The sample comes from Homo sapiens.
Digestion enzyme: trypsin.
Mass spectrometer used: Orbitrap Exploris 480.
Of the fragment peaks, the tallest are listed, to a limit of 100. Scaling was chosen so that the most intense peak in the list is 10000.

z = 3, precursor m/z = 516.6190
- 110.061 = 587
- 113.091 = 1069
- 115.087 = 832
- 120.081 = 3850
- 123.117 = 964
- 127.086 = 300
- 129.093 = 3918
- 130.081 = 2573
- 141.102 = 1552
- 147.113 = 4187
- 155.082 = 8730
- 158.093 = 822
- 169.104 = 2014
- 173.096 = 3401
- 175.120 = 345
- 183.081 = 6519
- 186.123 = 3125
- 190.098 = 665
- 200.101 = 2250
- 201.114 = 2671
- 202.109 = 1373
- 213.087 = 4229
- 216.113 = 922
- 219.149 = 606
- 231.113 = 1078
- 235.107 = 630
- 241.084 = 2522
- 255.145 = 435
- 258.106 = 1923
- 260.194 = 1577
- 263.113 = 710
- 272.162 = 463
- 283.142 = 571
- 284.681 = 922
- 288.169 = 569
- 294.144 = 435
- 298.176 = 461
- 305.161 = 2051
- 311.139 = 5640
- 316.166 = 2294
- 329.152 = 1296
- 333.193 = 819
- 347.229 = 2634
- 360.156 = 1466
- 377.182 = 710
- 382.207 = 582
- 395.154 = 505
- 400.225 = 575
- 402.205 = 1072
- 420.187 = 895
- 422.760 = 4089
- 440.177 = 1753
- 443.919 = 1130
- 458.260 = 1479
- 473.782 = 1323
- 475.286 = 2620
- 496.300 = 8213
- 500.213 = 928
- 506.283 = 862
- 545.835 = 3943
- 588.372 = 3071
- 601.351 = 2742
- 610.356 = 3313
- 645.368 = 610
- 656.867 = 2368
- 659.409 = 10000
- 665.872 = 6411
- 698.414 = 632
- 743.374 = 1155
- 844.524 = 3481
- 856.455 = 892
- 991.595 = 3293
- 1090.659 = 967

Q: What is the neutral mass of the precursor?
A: 1546.835 Da, found by subtracting 1.00728 from the m/z and multiplying the difference by 3.

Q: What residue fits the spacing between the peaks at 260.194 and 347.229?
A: They sit 87.035 apart, and that matches serine (S) (residue mass 87.032).

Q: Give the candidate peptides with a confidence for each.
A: EAQEVFK[Carbamidomethyl]AIQSLK
Conf.: fairly confident
Lower-ranked matches: none

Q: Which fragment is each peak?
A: 120.08 Imm-F, 147.11 y1, 200.10 internal AQ, 258.11 internal QE, 260.19 y2, 333.19 internal FK[Carbamidomethyl], 347.23 y3, 440.18 b4-H2O, 458.26 y4-NH3, 475.29 y4, 496.30 y8^2, 545.84 y9^2, 588.37 y5, 601.35 y10-H2O^2, 610.36 y10^2, 659.41 y6, 665.87 y11-NH3^2, 844.52 y7, 991.60 y8, 1090.66 y9

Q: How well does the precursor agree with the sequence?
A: Calc. m/z 516.6191, error -0.2 ppm.

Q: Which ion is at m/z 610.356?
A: Peak m/z 610.356 -> y10^2: the last 10 residues (EVFKAIQSLK), charge 2+.